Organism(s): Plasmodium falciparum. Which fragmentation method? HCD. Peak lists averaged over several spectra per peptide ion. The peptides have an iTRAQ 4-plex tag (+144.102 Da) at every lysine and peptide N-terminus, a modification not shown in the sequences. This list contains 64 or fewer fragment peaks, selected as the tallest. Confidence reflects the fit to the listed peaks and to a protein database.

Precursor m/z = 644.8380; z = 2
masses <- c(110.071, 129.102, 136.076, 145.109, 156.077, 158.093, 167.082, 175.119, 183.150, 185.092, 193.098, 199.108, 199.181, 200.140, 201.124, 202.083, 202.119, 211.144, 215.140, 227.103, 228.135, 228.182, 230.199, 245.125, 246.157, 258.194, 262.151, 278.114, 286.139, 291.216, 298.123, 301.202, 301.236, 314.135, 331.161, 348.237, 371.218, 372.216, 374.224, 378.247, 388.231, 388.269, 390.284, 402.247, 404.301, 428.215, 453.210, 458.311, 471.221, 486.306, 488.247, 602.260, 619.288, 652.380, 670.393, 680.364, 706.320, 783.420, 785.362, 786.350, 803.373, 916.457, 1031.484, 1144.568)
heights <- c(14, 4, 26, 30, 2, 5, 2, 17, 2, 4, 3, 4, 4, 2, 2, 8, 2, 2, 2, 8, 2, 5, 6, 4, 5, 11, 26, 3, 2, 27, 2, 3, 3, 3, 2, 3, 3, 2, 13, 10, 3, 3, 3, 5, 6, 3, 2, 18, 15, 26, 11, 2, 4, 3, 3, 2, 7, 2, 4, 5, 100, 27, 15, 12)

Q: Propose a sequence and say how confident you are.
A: LDIPSMPESR, firm, 99%

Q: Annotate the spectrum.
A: 145.11 = cleaved tag, 158.09 = y1-NH3, 167.08 = internal PS-H2O, 175.12 = y1, 183.15 = internal IP-CO, 185.09 = internal PS, 199.11 = internal PE-CO, 211.14 = internal IP, 227.10 = internal PE, 230.20 = a1, 245.13 = y2-NH3, 258.19 = b1, 262.15 = y2, 314.14 = internal PES, 458.31 = a3, 471.22 = y4-NH3, 486.31 = b3, 488.25 = y4, 602.26 = y5-NH3, 619.29 = y5, 652.38 = b5-H2O, 670.39 = b5, 706.32 = y6, 783.42 = b6-H2O, 785.36 = y7-H2O, 786.35 = y7-NH3, 803.37 = y7, 916.46 = y8, 1031.48 = y9

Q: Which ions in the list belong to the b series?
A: b1, b3 and b5.